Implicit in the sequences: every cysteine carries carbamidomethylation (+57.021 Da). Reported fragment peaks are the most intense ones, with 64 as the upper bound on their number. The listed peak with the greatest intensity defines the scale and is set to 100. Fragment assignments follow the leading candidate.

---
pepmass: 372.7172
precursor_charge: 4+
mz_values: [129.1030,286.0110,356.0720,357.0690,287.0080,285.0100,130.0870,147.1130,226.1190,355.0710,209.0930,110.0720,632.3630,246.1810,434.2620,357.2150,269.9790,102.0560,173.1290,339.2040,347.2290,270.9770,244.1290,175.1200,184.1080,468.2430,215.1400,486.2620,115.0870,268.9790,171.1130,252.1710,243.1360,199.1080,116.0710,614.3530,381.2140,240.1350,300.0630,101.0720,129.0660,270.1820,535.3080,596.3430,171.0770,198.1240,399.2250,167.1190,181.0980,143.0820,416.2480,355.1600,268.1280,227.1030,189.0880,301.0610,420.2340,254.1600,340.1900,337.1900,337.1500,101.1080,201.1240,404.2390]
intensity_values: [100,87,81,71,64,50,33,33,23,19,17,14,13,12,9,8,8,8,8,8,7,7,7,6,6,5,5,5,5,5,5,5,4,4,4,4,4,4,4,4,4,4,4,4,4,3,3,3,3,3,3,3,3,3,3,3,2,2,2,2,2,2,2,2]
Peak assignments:
| m/z | ion |
|---|---|
| 101.1080 | imm(K) |
| 102.0560 | imm(E) |
| 129.1030 | y1-18 |
| 130.0870 | y1-17 |
| 147.1130 | y1 |
| 226.1190 | b2-18 |
| 227.1030 | b2-17 |
| 244.1290 | b2 |
| 246.1810 | y2 |
| 254.1600 | y7^3 |
| 339.2040 | b3-18 |
| 340.1900 | b3-17 |
| 347.2290 | y3 |
| 357.2150 | b3 |
| 381.2140 | b10^3 |
| 416.2480 | y4-18 |
| 420.2340 | b7-17^2 |
| 434.2620 | y4 |
| 468.2430 | b4-18 |
| 486.2620 | b4 |
| 535.3080 | y5 |
| 614.3530 | y6-18 |
| 632.3630 | y6 |
Proposed peptides:
1. DKLENKKPTSTVK | 99%
Molecular formula: C64H114N18O22
Calculated mass: 1486.8355 Da
Mass error: +2.8 ppm
Bond coverage: 10 of 12

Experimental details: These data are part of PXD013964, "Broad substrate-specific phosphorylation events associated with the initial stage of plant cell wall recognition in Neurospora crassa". Taxonomy: Neurospora crassa. The study asks how Neurospora crassa changes protein phosphorylation in the first minutes after sensing plant cell wall-related sugars. Sucrose-grown wild-type mycelium was starved briefly, then shifted for 2 min to D-galacturonic acid plus L-rhamnose, D-glucose, D-xylose, cellobiose or glucomannodextrins, or kept for 1 h without carbon, with 4 biological replicates. Global proteome and IMAC-enriched phosphoproteome were measured label-free. Sample conditions: strain: FGSC 2489; genotype: wild type; medium: Vogel's salts, pre-grown on 2% sucrose; treatment: cellobiose; dose: 0.5%; time: 2 minute. The proteins had been digested by trypsin. The measurements were made on Q Exactive.